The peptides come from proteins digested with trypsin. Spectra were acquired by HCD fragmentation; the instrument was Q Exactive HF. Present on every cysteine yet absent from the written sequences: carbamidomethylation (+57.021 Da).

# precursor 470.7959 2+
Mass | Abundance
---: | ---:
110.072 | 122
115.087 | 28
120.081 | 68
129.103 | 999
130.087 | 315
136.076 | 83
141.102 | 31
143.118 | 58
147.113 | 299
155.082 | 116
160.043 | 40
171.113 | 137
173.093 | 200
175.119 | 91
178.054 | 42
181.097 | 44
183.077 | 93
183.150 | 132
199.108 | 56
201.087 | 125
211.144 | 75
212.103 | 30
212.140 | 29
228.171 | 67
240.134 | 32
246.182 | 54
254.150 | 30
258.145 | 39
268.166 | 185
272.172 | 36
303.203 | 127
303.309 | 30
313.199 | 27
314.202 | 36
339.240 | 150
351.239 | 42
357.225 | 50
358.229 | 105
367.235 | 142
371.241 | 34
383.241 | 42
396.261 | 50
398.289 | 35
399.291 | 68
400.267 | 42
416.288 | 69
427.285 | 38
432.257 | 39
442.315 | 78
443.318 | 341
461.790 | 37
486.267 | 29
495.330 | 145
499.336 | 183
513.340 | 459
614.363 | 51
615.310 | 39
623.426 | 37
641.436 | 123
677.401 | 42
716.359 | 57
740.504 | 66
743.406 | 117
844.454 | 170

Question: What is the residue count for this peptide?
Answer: Peptide length = 9 residues.

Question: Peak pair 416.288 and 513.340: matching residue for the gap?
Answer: For a gap of 97.052, the match is proline (P), with residue mass 97.053.

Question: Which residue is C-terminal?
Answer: K = lysine.

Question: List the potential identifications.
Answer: EAVKPLGVK
Confidence in the match: very strong

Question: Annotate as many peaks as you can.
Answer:
ion	m/z
y1-H2O	129.103
y1-NH3	130.087
y1	147.113
a2	173.093
b2-H2O	183.077
b2	201.087
y2-H2O	228.171
y2	246.182
b5-H2O 2+	254.150
internal PLG	268.166
y3	303.203
internal KPL	339.240
internal PLGV	367.235
internal AVKP	396.261
y4	416.288
p-H2O 2+	461.790
y5	513.340
y6	641.436
b7-H2O	677.401
y7	740.504